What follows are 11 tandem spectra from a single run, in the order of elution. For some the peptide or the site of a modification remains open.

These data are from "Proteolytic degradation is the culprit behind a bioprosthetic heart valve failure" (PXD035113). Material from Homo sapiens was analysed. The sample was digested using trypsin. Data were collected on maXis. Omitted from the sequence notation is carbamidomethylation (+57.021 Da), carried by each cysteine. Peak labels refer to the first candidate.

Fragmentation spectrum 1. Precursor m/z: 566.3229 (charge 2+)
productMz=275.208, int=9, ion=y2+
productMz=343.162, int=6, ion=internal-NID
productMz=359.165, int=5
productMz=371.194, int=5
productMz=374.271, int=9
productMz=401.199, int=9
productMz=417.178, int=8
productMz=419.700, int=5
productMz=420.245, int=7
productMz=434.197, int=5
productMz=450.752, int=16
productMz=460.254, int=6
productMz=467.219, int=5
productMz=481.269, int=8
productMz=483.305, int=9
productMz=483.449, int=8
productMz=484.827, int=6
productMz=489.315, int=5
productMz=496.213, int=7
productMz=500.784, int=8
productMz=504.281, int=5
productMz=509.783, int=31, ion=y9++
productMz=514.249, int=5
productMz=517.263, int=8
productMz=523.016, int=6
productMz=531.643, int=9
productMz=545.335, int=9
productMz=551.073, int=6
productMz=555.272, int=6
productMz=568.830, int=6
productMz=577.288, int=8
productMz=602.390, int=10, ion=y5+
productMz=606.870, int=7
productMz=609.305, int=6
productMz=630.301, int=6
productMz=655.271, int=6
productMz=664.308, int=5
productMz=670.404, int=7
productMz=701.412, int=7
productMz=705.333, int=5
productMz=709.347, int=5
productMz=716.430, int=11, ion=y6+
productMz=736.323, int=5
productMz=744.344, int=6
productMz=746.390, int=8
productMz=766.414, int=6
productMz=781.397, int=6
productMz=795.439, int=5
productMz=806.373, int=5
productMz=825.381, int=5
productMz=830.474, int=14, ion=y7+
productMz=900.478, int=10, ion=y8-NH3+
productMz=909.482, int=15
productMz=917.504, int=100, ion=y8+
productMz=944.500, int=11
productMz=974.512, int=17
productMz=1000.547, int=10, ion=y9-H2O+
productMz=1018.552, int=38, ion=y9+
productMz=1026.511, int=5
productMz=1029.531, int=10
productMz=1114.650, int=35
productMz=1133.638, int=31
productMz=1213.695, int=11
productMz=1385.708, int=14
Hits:
1. LTSNNIDVKK	confident, 99%
Chemical formula: C48H86N14O17
Error: +1.5 ppm
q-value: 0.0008

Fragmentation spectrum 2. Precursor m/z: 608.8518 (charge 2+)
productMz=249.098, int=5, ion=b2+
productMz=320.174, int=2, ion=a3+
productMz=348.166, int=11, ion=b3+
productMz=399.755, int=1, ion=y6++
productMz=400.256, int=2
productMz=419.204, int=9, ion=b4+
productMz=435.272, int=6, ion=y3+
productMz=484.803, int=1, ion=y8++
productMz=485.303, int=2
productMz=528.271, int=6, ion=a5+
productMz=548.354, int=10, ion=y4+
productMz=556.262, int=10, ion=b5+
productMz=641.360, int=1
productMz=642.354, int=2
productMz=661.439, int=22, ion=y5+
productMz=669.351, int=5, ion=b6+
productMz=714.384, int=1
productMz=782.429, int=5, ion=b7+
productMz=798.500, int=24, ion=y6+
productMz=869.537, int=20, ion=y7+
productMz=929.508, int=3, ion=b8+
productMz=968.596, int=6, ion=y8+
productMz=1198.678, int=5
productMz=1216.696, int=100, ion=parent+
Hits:
1. [Glu->pyro-Glu]-EHVAHLLFLR	leaning, 70%

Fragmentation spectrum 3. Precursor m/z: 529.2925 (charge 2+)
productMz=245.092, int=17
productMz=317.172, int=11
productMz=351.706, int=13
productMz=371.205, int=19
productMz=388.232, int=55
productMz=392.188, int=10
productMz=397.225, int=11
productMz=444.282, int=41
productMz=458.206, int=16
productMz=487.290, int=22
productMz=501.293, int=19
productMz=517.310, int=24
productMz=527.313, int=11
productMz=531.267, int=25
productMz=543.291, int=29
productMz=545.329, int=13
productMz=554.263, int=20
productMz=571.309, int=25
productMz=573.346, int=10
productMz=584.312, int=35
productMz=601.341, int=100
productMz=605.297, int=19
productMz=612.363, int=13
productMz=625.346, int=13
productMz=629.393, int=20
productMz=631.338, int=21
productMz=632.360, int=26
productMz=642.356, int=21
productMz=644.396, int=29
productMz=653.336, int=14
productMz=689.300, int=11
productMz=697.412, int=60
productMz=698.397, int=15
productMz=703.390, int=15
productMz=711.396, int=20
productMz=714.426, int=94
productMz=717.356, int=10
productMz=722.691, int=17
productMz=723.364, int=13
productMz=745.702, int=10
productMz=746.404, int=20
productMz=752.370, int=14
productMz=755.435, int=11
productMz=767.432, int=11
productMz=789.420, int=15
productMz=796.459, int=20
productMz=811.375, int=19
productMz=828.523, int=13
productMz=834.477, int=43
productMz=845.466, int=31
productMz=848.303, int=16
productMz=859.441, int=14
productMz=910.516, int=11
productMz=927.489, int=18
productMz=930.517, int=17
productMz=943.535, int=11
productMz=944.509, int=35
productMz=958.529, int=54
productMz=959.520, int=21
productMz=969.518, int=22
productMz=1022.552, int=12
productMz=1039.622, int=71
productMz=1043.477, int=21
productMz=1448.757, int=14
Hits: no confident match

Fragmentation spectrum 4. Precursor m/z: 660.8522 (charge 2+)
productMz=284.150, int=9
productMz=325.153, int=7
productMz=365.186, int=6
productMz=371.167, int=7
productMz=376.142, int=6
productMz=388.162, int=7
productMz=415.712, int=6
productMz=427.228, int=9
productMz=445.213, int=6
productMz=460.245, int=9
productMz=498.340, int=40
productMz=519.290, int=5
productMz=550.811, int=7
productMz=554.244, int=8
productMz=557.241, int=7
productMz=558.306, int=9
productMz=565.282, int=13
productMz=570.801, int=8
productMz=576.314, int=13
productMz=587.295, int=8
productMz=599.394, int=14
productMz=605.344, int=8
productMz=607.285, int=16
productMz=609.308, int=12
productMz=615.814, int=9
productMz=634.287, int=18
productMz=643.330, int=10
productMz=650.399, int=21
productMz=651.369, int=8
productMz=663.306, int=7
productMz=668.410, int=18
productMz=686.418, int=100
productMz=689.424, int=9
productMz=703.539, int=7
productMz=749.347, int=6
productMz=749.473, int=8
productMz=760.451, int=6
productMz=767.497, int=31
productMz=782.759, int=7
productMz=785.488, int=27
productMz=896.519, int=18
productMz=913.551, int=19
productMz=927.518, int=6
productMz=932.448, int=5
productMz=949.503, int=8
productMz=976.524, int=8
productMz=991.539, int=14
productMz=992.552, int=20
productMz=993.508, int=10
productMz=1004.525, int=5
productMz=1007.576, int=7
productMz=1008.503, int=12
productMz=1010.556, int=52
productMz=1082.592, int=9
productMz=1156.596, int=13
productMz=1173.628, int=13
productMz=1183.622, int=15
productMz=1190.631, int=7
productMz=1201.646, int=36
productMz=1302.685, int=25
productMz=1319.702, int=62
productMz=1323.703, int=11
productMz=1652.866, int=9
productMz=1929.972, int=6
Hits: not identified

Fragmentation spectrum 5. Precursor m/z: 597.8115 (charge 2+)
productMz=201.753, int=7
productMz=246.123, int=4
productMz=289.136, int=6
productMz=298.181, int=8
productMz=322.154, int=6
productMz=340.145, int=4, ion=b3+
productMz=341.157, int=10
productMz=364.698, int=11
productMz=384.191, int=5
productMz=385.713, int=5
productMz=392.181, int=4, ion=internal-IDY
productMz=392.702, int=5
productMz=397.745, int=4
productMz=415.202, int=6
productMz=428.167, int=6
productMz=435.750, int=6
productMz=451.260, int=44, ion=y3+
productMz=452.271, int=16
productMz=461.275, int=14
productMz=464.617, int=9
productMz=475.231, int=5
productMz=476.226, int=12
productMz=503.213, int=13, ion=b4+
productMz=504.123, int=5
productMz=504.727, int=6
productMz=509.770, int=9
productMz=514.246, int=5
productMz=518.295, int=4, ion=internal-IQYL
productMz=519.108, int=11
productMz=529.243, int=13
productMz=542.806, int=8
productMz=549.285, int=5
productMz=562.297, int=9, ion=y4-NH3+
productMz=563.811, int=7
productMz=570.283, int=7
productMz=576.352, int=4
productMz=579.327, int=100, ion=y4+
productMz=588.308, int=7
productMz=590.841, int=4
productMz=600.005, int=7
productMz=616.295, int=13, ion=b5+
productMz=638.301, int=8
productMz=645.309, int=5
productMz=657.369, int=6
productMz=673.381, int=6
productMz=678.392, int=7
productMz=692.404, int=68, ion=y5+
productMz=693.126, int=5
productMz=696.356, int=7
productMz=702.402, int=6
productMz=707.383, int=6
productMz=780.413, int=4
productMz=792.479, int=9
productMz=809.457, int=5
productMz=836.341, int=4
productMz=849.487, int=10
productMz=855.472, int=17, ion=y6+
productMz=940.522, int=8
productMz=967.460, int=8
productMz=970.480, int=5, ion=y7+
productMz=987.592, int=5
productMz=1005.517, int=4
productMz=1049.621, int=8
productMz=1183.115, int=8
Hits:
1. [Glu->pyro-Glu]-EIDYIQYLR	leaning, 75%

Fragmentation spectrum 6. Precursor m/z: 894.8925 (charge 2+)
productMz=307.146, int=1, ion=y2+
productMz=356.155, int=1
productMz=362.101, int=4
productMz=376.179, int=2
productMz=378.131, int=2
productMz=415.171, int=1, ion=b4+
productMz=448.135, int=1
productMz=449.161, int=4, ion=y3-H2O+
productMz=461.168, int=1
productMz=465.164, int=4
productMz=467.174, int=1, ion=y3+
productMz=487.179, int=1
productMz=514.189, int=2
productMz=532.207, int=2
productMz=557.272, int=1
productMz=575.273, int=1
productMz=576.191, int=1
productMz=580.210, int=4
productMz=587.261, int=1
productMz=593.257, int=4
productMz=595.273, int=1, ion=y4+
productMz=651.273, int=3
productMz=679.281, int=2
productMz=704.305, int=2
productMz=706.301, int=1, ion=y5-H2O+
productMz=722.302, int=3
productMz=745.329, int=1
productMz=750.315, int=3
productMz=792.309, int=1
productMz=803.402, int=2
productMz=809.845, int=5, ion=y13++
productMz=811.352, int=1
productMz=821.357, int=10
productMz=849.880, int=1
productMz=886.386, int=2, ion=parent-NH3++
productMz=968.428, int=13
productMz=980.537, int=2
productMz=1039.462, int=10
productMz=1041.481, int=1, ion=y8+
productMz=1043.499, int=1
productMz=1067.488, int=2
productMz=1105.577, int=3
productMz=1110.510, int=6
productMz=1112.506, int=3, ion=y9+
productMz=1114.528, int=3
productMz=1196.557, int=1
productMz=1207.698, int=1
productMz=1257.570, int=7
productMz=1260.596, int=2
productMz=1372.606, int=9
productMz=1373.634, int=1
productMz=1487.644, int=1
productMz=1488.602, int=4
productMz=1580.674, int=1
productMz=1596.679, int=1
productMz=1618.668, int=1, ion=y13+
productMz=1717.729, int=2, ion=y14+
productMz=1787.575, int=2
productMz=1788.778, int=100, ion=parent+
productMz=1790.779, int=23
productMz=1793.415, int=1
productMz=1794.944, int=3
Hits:
1. AVM[Oxidation]D[Dehydrated]DFAAFVEKCCK	doubtful, 30%
2. AVM[Oxidation]DD[Dehydrated]FAAFVEKCCK	doubtful, 10%
Same sequence; the site is what is uncertain.

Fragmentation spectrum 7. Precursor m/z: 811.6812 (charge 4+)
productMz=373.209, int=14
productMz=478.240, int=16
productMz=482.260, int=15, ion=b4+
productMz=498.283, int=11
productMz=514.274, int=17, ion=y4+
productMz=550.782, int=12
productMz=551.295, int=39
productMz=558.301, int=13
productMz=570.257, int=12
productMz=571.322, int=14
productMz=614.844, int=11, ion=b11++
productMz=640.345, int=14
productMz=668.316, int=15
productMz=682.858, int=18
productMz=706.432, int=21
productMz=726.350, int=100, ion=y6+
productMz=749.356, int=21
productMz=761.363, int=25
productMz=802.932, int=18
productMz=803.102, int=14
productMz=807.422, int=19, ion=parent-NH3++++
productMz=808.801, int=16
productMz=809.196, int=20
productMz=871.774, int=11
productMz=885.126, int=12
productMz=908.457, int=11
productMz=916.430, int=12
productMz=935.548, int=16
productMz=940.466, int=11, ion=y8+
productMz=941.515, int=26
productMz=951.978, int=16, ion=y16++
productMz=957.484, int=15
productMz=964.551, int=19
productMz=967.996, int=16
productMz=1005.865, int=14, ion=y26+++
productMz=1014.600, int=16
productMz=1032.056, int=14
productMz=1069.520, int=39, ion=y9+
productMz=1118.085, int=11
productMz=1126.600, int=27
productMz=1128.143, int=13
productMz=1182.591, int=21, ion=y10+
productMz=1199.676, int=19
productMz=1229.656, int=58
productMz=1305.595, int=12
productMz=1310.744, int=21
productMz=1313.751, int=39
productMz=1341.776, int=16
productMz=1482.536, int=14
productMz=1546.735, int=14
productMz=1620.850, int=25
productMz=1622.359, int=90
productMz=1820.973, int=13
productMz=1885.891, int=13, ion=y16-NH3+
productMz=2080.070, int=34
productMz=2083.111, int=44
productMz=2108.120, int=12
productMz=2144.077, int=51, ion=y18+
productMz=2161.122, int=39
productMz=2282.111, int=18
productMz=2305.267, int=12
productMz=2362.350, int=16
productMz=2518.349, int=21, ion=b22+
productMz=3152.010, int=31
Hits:
1. MPPRVPTAIHQLYLDSNKIETIPN[Deamidated]GYFK	fairly confident, 85%
Chemical formula: C149H231N37O42S
Error: +4.9 ppm
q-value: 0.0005

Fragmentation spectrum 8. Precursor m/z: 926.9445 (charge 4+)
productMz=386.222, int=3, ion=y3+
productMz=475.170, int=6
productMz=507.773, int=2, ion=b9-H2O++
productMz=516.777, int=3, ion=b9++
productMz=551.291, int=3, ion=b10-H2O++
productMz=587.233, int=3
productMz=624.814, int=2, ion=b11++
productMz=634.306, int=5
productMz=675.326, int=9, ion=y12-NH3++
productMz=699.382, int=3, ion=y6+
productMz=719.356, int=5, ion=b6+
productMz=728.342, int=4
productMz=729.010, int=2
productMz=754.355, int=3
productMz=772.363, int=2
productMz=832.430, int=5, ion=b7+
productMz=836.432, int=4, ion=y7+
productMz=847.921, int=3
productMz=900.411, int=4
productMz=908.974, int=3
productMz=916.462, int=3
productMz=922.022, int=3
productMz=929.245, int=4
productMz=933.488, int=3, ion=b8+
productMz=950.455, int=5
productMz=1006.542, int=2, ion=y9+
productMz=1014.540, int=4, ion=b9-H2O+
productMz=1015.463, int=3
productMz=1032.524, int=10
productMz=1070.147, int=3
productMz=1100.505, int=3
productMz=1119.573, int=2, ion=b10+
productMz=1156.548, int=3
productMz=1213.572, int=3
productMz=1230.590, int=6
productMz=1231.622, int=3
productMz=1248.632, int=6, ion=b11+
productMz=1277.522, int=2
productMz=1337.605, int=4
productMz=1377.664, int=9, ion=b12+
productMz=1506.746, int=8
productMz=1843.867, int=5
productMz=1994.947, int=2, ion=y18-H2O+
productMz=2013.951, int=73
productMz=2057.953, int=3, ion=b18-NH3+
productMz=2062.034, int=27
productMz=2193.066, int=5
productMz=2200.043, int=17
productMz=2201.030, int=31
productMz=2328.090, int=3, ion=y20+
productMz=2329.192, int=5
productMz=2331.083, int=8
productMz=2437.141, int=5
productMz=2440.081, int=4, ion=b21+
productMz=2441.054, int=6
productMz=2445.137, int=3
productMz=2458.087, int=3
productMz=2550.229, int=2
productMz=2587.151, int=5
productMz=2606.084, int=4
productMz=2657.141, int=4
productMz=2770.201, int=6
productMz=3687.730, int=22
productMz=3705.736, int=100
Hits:
1. YFAHSILTVSEEEWNT[Dehydrated]GQTYTCVVAHEALPNR	doubtful, 10%
2. YFAHSILTVSEEEWNTGQT[Dehydrated]YTCVVAHEALPNR	doubtful, 10%
3. YFAHSILTVSEEEWNTGQTYT[Dehydrated]CVVAHEALPNR	doubtful, 10%
Same sequence; the site is what is uncertain.

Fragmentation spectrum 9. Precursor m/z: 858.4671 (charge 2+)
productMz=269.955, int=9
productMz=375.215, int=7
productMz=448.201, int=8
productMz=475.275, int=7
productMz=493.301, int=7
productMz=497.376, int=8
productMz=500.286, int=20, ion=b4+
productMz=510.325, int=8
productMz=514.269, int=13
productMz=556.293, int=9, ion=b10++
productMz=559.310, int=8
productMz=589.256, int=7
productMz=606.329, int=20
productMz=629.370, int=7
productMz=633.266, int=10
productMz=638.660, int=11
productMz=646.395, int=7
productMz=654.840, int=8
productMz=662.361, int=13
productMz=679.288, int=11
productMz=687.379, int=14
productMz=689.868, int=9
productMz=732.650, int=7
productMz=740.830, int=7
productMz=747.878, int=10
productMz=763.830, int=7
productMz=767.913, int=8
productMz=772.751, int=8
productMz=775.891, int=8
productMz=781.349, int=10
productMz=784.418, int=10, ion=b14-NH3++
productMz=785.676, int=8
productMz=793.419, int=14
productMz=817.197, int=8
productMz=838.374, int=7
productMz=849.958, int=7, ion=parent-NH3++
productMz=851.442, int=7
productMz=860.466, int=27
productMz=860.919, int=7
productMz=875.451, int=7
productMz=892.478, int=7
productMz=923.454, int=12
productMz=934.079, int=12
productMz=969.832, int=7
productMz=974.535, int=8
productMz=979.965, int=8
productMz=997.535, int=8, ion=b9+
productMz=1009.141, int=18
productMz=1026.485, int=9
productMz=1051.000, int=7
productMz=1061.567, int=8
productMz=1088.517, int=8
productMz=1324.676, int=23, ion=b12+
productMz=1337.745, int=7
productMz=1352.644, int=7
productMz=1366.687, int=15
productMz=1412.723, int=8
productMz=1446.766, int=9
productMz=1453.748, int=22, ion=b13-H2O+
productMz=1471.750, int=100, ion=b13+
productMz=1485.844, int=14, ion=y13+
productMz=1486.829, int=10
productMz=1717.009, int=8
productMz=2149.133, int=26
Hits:
1. TELRPGETLNVNFLL	leaning, 80%

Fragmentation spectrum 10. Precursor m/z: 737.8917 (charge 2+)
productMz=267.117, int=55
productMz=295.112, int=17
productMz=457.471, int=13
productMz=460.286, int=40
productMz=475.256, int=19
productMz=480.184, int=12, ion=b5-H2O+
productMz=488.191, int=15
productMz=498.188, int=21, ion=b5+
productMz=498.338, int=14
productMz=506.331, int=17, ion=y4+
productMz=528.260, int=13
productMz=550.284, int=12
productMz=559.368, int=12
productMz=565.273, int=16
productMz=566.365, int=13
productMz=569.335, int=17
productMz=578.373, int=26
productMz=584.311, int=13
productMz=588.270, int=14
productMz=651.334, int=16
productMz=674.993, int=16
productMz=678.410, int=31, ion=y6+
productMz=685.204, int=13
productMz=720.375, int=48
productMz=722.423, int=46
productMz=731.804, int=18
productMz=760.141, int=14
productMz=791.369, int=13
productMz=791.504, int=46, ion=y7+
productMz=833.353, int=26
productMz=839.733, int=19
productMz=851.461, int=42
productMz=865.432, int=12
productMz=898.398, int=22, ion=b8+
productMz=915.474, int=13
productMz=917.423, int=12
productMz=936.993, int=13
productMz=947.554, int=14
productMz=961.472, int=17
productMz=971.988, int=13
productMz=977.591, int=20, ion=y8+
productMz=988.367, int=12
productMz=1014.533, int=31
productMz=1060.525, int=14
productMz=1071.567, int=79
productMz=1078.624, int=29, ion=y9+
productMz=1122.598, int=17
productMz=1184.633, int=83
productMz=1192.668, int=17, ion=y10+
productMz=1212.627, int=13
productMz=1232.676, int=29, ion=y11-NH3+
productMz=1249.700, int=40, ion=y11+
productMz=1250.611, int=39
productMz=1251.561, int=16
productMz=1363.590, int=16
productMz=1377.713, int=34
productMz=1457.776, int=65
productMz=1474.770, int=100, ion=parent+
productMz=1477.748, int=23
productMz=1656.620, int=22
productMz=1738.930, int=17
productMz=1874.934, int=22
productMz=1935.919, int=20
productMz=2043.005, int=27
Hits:
1. N[Ammonia-loss]QGNTWLTAFVLK	tentative, 40%
2. NQ[Ammonia-loss]GNTWLTAFVLK	doubtful, 30%
Same sequence; the site is what is uncertain.

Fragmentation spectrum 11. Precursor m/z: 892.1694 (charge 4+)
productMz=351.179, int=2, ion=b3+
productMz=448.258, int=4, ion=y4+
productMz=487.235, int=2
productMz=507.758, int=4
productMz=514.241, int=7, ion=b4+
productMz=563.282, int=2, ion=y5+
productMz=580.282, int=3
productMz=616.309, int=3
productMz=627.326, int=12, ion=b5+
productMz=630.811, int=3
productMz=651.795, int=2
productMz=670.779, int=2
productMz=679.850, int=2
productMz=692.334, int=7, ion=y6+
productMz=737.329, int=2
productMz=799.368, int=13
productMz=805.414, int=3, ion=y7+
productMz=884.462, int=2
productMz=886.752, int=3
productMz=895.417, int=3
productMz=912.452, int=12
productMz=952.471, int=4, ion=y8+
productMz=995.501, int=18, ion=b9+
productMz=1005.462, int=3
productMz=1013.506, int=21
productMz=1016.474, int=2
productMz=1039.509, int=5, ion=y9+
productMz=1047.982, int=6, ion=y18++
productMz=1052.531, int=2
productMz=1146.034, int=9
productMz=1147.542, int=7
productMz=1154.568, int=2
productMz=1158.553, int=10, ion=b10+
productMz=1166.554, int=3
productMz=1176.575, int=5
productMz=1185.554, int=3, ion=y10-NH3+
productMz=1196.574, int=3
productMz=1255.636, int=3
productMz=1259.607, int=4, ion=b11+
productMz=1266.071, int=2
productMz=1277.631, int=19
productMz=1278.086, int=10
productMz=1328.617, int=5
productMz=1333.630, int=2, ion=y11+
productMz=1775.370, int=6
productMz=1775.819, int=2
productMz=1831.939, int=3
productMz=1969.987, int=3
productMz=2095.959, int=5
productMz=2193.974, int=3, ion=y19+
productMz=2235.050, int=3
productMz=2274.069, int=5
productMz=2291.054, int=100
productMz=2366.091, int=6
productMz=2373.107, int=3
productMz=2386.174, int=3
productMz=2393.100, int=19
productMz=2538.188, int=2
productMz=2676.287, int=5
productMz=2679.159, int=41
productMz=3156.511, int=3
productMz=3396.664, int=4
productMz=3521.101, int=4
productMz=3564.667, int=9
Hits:
1. HNVYIN[Ammonia-loss]GITYTP[Oxidation]VSSTNEKDMYSFLEDMGLK	tentative, 40%